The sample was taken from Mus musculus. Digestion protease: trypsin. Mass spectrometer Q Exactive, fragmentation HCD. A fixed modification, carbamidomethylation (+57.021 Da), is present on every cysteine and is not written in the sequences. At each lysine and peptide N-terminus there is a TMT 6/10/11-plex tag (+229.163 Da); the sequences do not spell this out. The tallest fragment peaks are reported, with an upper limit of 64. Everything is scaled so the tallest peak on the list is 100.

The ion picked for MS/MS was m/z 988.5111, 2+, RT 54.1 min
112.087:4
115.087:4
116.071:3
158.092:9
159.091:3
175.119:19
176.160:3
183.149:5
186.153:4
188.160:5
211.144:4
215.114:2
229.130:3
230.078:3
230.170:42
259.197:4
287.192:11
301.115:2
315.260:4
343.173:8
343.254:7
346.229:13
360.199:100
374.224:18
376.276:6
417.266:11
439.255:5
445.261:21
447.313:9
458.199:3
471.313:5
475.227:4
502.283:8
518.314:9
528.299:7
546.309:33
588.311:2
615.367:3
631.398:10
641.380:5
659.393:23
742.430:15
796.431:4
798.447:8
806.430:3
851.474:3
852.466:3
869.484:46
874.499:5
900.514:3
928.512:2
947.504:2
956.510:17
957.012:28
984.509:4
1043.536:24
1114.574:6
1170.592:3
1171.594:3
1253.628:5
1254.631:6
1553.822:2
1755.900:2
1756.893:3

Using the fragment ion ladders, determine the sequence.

The precursor at m/z 988.5111, charge 2+, has a neutral mass of 1975.008 Da.

Beginning at water plus a proton (19.018), read the y ions from the C-terminus:
y1 175.119: +156.101 = R
y 360.199: +185.080 = a gap (could be A + N, or G + Q, in either order)
y 475.227: +115.028 = D
y 588.311: +113.084 = L/I
y 798.447: +210.136 = a gap (could be L/I + P, in either order)
y 869.484: +71.037 = A
y 984.509: +115.025 = D
y 1170.592: +186.083 = W
From the final y ion to the full peptide (MH+): 805.42 = an open gap

b series, N-terminal residue first, counted from a proton (1.007):
b1 287.192: +286.185 = G with the terminal +229.16
b2 374.224: +87.032 = S
b3 445.261: +71.037 = A
b4 546.309: +101.048 = T
b5 659.393: +113.084 = L/I
b6 806.430: +147.037 = M(+15.99)

These singly charged ions give only part of the sequence: GSATLM(+15.99)WDA(210.136 Da)LD(185.080 Da)R. I and L are not distinguished.

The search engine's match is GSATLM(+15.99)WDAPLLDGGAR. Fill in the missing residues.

PL weighs 210.137, for the gap of 210.136.
GGA weighs 185.080, for the gap of 185.080.
Total: 1975.004 Da calculated, 1975.008 Da from the precursor.

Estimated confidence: 99%
What each peak is: imm. R-NH3 (112.087), y1-NH3 (158.092), imm. W (159.091), y1 (175.119), int PL-CO (183.149), int PL (211.144), y2-NH3 (229.130), int DGG (230.078), tag ion (230.170), a1 (259.197), b1 (287.192), int DGGA (301.115), y4-NH3 (343.173), a2 (346.229), y4 (360.199), b2 (374.224), a3 (417.266), int PLLD (439.255), b3 (445.261), y5-NH3 (458.199), y5 (475.227), a4 (518.314), b4-H2O (528.299), b4 (546.309), y6 (588.311), a5 (631.398), b5-H2O (641.380), b5 (659.393), b6-CH4SO (742.430), y8 (798.447), b6 (806.430), y9-H2O (851.474), y9-NH3 (852.466), y9 (869.484), b7-CH4SO (928.512), parent-CH4SO 2+ (956.510), parent-CH4SO 2+ isotope (957.012), y10 (984.509), b8-CH4SO (1043.536), b9-CH4SO (1114.574), y11 (1170.592), y11 isotope (1171.594), y12-CH4SO (1253.628), y12-CH4SO isotope (1254.631)